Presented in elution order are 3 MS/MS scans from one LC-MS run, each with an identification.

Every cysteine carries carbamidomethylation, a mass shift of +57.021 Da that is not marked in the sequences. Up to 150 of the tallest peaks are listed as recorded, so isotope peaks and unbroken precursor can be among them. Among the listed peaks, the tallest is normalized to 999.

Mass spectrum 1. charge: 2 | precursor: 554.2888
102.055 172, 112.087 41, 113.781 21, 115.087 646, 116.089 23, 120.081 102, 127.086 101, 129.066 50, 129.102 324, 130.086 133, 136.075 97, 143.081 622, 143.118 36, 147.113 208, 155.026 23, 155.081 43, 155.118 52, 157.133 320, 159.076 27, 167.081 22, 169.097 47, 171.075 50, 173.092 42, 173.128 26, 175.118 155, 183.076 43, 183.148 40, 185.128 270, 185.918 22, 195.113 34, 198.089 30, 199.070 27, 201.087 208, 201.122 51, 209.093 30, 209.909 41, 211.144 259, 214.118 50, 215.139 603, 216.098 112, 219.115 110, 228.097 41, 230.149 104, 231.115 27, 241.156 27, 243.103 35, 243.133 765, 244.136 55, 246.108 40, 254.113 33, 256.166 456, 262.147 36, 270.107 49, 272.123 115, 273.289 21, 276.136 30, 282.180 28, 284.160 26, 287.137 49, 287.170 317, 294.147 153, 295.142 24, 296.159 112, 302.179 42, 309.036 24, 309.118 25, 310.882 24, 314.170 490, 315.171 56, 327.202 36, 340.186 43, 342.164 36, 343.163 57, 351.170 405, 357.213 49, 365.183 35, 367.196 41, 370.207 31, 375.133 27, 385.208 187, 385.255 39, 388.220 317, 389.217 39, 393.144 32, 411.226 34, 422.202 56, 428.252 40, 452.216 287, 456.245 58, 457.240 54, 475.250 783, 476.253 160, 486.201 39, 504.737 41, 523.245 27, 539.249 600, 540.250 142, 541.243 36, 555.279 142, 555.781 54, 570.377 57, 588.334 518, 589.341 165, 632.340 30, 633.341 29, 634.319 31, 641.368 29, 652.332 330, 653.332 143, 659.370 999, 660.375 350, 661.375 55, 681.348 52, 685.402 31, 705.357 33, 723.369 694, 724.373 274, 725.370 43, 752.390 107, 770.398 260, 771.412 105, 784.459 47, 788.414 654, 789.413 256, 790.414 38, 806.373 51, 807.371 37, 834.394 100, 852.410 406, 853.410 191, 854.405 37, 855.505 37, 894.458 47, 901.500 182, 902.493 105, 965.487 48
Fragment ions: y1 +K = 147.113 | y2 +M(+15.99) = 294.147 | y3 +G = 351.170 | y4 +T = 452.216 | y5 +S = 539.249 | y6 +L = 652.332 | y7 +A = 723.369 | y8 +E = 852.410 | y9 +L = 965.487 | b2 +AA = 143.081 | b3 +L = 256.166 | b4 +E = 385.208 | b5 +A = 456.245 | y1-18 = 129.102 | y1-17 = 130.086 | y2-64 = 230.149 | y2-18 = 276.136 | y3-64 = 287.170 | y4-64 = 388.220 | y5-64 = 475.250 | y6-64 = 588.334 | y6-18 = 634.319 | y7-64 = 659.370 | y7-18 = 705.357 | y8-64 = 788.414 | y8-18 = 834.394 | y9-64 = 901.500 | b4-18 = 367.196 | a2 = 115.087 | a4 = 357.213 | a5 = 428.252 | internal STG-18 = 228.097 | internal STG = 246.108 | internal ALE-18 = 296.159 | internal ALE = 314.170 | internal STGM(+15.99) = 393.144 | immonium E = 102.055 | a2 M+1 = 116.089 | internal ALE M+1 = 315.171 | y5-64 M+1 = 476.253 | y5 M+1 = 540.250 | y6-64 M+1 = 589.341 | y6 M+1 = 653.332 | y7-64 M+1 = 660.375 | y7-64 M+2 = 661.375 | y7 M+1 = 724.373 | y7 M+2 = 725.370 | y8-64 M+1 = 789.413 | y8-64 M+2 = 790.414 | y8 M+1 = 853.410
First choice: AALEALSTGM(+15.99)K
Estimated probability: 99%
Mass error: -1.0 ppm
Intensity explained: 66%
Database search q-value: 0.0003
Organism: Phaeodactylum tricornutum

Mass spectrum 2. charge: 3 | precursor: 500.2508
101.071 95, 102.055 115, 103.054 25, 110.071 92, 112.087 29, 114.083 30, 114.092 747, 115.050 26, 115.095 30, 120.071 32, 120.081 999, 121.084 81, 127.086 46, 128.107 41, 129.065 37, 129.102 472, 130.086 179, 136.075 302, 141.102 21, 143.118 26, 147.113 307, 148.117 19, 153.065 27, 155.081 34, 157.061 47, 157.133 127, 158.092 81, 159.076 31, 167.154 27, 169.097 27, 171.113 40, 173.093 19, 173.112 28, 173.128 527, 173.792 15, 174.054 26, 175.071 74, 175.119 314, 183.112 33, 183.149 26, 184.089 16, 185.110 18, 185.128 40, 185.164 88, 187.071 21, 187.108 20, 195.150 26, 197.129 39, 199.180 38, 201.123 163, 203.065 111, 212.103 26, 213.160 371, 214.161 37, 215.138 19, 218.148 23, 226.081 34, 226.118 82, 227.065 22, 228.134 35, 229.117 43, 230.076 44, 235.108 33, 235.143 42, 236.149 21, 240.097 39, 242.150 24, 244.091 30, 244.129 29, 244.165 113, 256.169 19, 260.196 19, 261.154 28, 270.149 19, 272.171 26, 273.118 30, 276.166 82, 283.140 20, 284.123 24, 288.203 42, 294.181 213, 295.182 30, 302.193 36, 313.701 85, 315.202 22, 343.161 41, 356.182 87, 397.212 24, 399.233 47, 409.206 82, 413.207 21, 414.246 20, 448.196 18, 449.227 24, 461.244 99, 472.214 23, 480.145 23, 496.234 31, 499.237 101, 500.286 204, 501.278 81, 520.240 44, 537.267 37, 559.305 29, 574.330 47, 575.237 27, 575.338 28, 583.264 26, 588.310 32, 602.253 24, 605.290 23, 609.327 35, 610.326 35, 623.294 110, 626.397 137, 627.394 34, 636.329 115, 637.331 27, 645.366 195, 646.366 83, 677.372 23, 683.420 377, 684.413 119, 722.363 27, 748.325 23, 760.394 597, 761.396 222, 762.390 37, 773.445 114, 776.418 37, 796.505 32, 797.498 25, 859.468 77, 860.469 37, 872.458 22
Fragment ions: y1 +K = 147.113 | y3 +GG = 261.154 | y5 +ST = 449.227 | y7 +SS = 623.294 | y8 +V = 722.363 | y9(2+) +A = 397.212 | b2 +TG = 159.076 | y1-18 = 129.102 | y1-17 = 130.086 | y2-17 = 187.108 | y3-17 = 244.129 | y4-17(2+) = 173.093 | y7-18 = 605.290 | b6-18 = 575.237 | immonium F = 120.081 | immonium F M+1 = 121.084 | y1 M+1 = 148.117
First choice: TGDTAFLAVSSSTGGK
Estimated probability: 90%
Mass error: -0.4 ppm
Intensity explained: 21%
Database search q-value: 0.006
Organism: Phaeodactylum tricornutum

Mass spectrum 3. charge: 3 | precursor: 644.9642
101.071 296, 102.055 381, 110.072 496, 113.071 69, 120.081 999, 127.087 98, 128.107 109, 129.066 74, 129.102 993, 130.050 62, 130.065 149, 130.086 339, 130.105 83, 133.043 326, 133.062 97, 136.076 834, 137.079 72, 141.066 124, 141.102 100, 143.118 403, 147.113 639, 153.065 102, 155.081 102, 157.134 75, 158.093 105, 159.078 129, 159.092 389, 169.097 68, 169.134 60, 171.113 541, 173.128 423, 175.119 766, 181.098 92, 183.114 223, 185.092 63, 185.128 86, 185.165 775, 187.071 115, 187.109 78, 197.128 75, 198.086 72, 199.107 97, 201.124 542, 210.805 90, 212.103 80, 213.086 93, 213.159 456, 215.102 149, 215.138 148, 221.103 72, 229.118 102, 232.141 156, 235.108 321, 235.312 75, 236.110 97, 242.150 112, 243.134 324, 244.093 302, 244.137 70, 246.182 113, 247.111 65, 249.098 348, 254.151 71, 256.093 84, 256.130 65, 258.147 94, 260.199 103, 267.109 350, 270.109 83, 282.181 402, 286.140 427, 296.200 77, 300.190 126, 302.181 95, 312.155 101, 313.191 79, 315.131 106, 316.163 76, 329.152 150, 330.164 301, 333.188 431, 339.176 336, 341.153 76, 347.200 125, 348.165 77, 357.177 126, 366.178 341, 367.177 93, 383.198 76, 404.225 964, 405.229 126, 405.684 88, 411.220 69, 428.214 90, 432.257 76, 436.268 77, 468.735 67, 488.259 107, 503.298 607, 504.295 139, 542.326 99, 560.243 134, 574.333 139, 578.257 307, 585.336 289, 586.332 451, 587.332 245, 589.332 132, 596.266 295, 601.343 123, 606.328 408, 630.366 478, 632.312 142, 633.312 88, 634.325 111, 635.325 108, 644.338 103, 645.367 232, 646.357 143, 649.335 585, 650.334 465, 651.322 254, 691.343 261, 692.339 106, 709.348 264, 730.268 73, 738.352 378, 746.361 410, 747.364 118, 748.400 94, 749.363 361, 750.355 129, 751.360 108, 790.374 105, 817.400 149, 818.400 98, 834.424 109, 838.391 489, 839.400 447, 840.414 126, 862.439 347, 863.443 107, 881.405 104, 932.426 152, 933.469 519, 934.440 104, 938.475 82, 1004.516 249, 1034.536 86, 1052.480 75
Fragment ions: y1 +R = 175.119 | y2 +G = 232.141 | y3 +T = 333.188 | y4 +A = 404.225 | y5 +V = 503.298 | y7(2+) +CM(+15.99) = 405.684 | y8 +A = 881.405 | b2 +EH = 267.109 | b3 +V = 366.178 | b5 +ET = 596.266 | b6 +L = 709.348 | b7 +E = 838.391 | b9 +VD = 1052.480 | y1-17 = 158.093 | y3-17 = 316.163 | y6-64 = 586.332 | y6-18 = 632.312 | y7-64 = 746.361 | y8-64 = 817.400 | y9-64 = 932.426 | b2-18 = 249.098 | b3-18 = 348.165 | b5-18 = 578.257 | b6-18 = 691.343 | a1 = 102.055 | internal VET-18 = 312.155 | internal VET = 330.164 | immonium H = 110.072 | immonium C(cam) = 133.043 | y4 M+1 = 405.229 | y6-64 M+1 = 587.332 | y6-18 M+1 = 633.312 | y7-64 M+1 = 747.364 | y8-64 M+1 = 818.400 | b7 M+1 = 839.400
First choice: EHVETLEVDACM(+15.99)VATGR
Estimated probability: 99%
Mass error: -0.5 ppm
Intensity explained: 31%
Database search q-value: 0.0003
Organism: Phaeodactylum tricornutum
Another precursor seems to contribute: ADVAALCIEATR (2+, m/z 645.33): b2 = 187.071 | b3 = 286.140 | b4 = 357.177 | b5 = 428.214 | y5 = 589.332 | y6 = 749.363 | y9 = 1004.516

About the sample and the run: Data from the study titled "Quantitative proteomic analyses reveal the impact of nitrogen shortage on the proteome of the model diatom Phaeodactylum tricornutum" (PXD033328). Organism of origin: Phaeodactylum tricornutum. The protein sample was treated with trypsin for digestion. Fragment spectra were generated by HCD and measured on Q Exactive HF.